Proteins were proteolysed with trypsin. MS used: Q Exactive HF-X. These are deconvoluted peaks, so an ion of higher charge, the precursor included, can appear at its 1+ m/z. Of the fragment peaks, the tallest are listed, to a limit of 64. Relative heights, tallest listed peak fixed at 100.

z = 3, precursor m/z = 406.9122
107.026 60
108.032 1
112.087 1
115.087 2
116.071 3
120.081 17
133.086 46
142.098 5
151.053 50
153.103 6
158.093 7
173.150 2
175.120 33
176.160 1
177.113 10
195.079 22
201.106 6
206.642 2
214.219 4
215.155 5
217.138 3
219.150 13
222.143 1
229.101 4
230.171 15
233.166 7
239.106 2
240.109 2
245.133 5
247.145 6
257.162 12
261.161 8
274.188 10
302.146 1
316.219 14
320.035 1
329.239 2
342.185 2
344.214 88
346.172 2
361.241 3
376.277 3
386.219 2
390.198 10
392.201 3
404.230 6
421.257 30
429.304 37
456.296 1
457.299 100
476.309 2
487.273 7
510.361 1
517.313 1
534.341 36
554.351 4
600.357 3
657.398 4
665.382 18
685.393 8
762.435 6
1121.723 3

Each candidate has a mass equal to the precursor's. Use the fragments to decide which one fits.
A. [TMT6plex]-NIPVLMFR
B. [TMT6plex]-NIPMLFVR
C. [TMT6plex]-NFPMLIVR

The answer is B. Ion types: b and y; matched: 6 for A, 10 for B and 3 for C.

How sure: 99%
Fragment ions: 112.087 is R-NH3 immonium, 120.081 is F immonium, 158.093 is y1-NH3, 175.120 is y1, 201.106 is internal PM-CO, 217.138 is internal ML-CO, 219.150 is internal FV-CO, 229.101 is internal PM, 230.171 is cleaved tag, 233.166 is internal LF-CO, 245.133 is internal ML, 247.145 is internal FV, 257.162 is y2-NH3, 261.161 is internal LF, 274.188 is y2, 316.219 is a1, 342.185 is internal IPM, 344.214 is b1, 392.201 is internal MLF, 404.230 is y3-NH3, 421.257 is y3, 429.304 is a2, 457.299 is b2, 517.313 is y4-NH3, 534.341 is y4, 554.351 is b3, 657.398 is a4, 665.382 is y5, 685.393 is b4, 762.435 is y6